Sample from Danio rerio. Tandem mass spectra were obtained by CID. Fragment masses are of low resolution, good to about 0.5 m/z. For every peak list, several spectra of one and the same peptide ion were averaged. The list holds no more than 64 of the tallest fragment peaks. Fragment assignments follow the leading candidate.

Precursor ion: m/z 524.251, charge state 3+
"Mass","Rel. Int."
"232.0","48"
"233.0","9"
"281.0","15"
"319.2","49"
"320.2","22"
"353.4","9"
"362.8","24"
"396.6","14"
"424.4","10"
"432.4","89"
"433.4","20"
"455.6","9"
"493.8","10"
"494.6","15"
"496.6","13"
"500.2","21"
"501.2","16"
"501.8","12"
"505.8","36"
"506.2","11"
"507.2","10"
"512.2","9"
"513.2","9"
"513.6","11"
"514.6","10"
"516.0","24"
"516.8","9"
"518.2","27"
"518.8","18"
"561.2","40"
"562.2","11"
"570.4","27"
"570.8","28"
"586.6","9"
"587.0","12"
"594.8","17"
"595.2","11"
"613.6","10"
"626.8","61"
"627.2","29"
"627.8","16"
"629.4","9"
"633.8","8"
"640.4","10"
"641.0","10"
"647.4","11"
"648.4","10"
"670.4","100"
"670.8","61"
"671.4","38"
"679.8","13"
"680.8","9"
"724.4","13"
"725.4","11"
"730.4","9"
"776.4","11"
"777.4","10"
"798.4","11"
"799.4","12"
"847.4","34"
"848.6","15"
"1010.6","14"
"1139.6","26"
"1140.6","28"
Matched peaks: 232.0: y2 +GR, 319.2: y3 +S, 432.4: y4 +I, 561.2: y5 +E, 724.4: y6 +Y, 362.8: y6++, 679.8: y12++, 500.2: b5, 647.4: b6 +F, 776.4: b7 +E, 847.4: b8 +A, 424.4: b8++, 1010.6: b9 +Y, 505.8: b9++, 1139.6: b10 +E, 570.4: b10++, 626.8: b11++ +I, 670.4: b12++ +S, 629.4: b6-H2O, 433.4: y4 M+1, 562.2: y5 M+1, 848.6: b8 M+1
Proposed sequence: IVDGDFEAYEISGR, 99%
PTMs: none
Molecular formula: C69H103N17O25
Monoisotopic mass: 1569.7311 Da
Intensity explained: 51%